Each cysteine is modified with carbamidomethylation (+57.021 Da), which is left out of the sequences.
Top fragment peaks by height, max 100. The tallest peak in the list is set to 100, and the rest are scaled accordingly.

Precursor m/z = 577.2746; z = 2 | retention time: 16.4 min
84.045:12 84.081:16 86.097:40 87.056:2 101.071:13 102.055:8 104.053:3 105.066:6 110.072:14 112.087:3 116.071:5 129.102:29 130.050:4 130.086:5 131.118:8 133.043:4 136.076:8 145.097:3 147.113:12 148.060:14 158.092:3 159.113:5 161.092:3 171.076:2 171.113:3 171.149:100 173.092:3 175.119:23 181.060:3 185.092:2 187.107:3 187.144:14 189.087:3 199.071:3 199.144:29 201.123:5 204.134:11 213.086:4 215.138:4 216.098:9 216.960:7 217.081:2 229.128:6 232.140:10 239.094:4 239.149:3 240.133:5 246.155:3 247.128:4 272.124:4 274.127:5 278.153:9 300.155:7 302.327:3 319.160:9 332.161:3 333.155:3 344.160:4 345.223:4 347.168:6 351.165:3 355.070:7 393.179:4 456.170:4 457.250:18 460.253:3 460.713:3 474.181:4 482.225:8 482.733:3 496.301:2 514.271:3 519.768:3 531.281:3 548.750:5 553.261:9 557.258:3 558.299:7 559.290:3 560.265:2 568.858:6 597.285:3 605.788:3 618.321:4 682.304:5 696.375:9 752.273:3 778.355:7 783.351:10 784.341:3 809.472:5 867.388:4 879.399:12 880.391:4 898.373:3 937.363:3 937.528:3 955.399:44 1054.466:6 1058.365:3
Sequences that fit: {"VVGDTEAYDGK": 0.99}
Mass error: +4.1 ppm
Share of listed intensity explained: 42%
Bonds covered: 10 of 10
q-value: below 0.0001
Peak assignments:
m/z 147.11: y1 +K
m/z 204.13: y2 +G
m/z 319.16: y3 +D
m/z 482.23: y4 +Y
m/z 553.26: y5 +A
m/z 682.30: y6 +E
m/z 783.35: y7 +T
m/z 898.37: y8 +D
m/z 955.40: y9 +G
m/z 1054.47: y10 +V
m/z 199.14: b2 +VV
m/z 129.10: y1-H2O
m/z 130.09: y1-NH3
m/z 187.11: y2-NH3
m/z 171.15: a2
m/z 272.12: int. VGD
m/z 84.05: immonium E-H2O
m/z 84.08: immonium K-NH3
m/z 102.06: immonium E
m/z 136.08: immonium Y

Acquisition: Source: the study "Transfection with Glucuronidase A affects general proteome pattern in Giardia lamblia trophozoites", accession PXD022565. The sample was obtained from Giardia duodenalis assemblage B. Conditions of this sample: strain: WBC6; material: trophozoites; genotype: wild type (untransfected); medium: modified TYI-S-33. The digesting enzyme was trypsin. How were the spectra acquired? On Q Exactive HF, using HCD.